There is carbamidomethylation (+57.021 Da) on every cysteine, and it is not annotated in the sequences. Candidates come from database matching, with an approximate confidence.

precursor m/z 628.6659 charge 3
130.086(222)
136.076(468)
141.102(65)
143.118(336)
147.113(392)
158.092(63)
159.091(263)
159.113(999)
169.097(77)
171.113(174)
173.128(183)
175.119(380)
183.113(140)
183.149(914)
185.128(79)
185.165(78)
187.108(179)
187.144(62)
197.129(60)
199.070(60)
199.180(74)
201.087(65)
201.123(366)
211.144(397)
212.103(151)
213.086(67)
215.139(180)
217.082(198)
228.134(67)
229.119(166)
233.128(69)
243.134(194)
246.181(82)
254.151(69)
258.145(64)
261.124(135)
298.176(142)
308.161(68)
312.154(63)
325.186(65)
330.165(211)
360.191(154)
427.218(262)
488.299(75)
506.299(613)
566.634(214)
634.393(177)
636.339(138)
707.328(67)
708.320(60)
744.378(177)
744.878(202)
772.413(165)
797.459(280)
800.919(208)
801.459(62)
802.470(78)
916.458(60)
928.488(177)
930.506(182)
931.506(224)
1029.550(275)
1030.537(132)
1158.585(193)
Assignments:
| m/z | ion |
|---|---|
| 147.113 | y1 +K |
| 246.181 | y2 +V |
| 506.299 | y4 +PY |
| 634.393 | y5 +K |
| 797.459 | y6 +Y |
| 928.488 | y7 +M |
| 1029.550 | y8 +T |
| 1158.585 | y9 +E |
| 636.339 | y10++ +I |
| 744.378 | y12++ +SE |
| 800.919 | y13++ +L |
| 566.634 | y14+++ +P |
| 187.108 | b2 +SV |
| 130.086 | y1-NH3 |
| 169.097 | b2-H2O |
| 159.113 | a2 |
| 298.176 | int. PLS |
| 312.154 | int. LSE-H2O |
| 330.165 | int. LSE |
| 360.191 | int. PYV |
| 427.218 | int. PLSE |
| 136.076 | Imm-Y |
| 744.878 | y12++ 13C |
Proposed peptide: SVPLSEIETMYKPYVK - 99%
Modifications: none
Formula: C87H138N18O26S
Monoisotopic mass: 1882.9750 Da
Intensity explained: 48%
From protein: ABC transporter domain-containing protein (PANT1444_LOCUS4614, A0A7S0E6W2)
Species: Phaeocystis antarctica
Precursor neutral mass: 1882.976 Da

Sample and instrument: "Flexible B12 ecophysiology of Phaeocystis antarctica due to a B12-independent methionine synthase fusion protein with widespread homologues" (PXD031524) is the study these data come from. The sample is from Phaeocystis antarctica. The enzyme used for digestion was trypsin. Which instrument? Q Exactive.